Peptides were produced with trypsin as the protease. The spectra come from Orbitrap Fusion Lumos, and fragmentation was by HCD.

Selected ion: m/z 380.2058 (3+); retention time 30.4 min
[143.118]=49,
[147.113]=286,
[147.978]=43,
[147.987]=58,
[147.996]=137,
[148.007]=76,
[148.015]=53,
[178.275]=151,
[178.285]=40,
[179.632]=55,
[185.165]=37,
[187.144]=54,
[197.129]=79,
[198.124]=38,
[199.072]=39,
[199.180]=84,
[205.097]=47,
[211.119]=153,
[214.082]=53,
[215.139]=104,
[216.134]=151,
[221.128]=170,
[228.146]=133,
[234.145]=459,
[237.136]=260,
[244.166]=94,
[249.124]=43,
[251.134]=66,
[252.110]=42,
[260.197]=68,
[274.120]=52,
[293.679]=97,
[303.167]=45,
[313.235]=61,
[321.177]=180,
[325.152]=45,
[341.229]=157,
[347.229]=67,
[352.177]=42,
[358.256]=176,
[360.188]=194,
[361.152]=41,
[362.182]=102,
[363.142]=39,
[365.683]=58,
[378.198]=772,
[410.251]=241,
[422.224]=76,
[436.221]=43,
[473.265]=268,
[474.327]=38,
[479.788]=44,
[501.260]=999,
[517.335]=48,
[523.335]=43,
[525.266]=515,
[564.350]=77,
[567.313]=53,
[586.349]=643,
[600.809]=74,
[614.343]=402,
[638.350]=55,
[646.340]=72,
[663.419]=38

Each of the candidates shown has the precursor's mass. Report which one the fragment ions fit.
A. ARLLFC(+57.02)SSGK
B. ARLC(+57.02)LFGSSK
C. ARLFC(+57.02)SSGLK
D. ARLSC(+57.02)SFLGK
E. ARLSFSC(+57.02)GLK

Choose B, ARLC(+57.02)LFGSSK.

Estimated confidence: 99%
Fragment matches:
y1 147.11
int(FG) 205.10
b2-NH3 211.12
y2-H2O 216.13
b2 228.15
y2 234.15
b4²⁺ 251.13
int(LC(+57.02)) 274.12
y3-H2O 303.17
a3 313.24
y3 321.18
b3 341.23
y4-H2O 360.19
y4 378.20
a4 473.27
b4 501.26
y5 525.27
a5 586.35
b5 614.34
y6 638.35